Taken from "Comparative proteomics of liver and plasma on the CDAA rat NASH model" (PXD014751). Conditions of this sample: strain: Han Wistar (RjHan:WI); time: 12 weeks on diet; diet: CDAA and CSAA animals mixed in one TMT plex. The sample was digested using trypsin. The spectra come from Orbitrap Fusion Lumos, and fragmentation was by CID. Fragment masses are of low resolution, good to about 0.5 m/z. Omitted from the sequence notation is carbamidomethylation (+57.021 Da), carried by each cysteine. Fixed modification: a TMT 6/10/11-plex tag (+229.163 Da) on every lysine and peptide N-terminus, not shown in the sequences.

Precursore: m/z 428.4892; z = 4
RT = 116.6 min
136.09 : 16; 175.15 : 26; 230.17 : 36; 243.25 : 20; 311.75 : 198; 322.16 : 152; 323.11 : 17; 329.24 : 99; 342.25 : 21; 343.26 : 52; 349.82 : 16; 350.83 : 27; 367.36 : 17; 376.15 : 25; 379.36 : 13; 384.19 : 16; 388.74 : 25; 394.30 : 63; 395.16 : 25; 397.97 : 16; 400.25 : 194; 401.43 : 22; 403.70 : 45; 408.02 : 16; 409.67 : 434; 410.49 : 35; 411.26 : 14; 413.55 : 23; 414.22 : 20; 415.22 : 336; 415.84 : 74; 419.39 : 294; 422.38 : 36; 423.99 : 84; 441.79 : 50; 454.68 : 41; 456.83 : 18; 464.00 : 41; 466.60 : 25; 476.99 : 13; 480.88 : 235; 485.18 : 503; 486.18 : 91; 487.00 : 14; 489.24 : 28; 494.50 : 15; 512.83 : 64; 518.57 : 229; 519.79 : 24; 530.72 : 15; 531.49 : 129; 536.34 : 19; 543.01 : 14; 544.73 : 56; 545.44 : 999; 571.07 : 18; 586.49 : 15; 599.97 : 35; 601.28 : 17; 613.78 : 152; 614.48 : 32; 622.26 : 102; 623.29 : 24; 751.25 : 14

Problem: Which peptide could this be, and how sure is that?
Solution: LKEMEHYFR [0.99]

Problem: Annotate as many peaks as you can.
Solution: 175.15 is y1; 311.75 is y4++; 322.16 is y2; 343.26 is b1; 350.83 is b2++; 376.15 is y5++; 409.67 is b6+++; 415.22 is b3++; 423.99 is parent-H2O++++; 441.79 is y6++; 480.88 is b4++; 485.18 is y3; 486.18 is y3 13C; 545.44 is b5++; 613.78 is b6++; 622.26 is y4; 623.29 is y4 13C